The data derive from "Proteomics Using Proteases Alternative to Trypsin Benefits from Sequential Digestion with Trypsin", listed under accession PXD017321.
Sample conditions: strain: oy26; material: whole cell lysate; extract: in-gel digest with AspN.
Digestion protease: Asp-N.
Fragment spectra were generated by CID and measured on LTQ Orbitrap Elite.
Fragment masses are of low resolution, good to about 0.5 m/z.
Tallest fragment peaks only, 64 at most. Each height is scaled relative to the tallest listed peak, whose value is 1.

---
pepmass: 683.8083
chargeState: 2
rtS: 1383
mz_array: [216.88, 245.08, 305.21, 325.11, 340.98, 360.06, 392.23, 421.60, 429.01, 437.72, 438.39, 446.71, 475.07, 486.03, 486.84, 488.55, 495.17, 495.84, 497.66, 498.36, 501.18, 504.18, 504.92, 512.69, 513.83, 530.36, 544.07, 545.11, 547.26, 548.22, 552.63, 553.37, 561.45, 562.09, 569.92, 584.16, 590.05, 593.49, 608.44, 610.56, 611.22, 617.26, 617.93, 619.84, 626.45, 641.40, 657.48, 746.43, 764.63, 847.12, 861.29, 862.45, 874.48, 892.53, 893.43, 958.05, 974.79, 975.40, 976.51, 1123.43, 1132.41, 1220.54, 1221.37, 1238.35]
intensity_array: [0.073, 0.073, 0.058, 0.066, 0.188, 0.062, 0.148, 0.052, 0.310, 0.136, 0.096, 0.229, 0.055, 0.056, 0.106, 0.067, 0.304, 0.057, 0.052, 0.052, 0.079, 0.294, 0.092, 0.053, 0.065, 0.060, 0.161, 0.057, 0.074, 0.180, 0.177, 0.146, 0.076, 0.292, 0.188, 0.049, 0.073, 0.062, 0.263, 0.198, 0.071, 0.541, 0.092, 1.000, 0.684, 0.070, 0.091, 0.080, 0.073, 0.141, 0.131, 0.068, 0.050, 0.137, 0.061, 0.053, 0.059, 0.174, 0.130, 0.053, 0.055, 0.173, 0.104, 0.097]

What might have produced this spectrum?
DEDDSERKSSAK
Confidence: secure

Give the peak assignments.
305.21 is y(3); 392.23 is y(4); 892.53 is y(8); 446.71 is y(8)^2; 504.18 is y(9)^2; 626.45 is y(11)^2; 245.08 is b(2); 360.06 is b(3); 475.07 is b(4); 562.09 is b(5); 975.40 is b(8); 1220.54 is b(11); 874.48 is y(8)-18; 437.72 is y(8)-18^2; 495.17 is y(9)-18^2; 617.26 is y(11)-18^2; 544.07 is b(5)-18; 1132.41 is b(10)-17; 893.43 is y(8) 13C; 976.51 is b(8) 13C; 1221.37 is b(11) 13C

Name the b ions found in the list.
b2, b3, b4, b5, b8 and b11.

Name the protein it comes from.
Probable eukaryotic translation initiation factor 2 subunit beta (tif212, P56329), residues 51 to 62.

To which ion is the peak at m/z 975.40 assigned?
m/z 975.40 = b(8); the first 8 residues (DEDDSERK), charge 1+.

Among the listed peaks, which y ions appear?
y3, y4, y8, y9 and y11.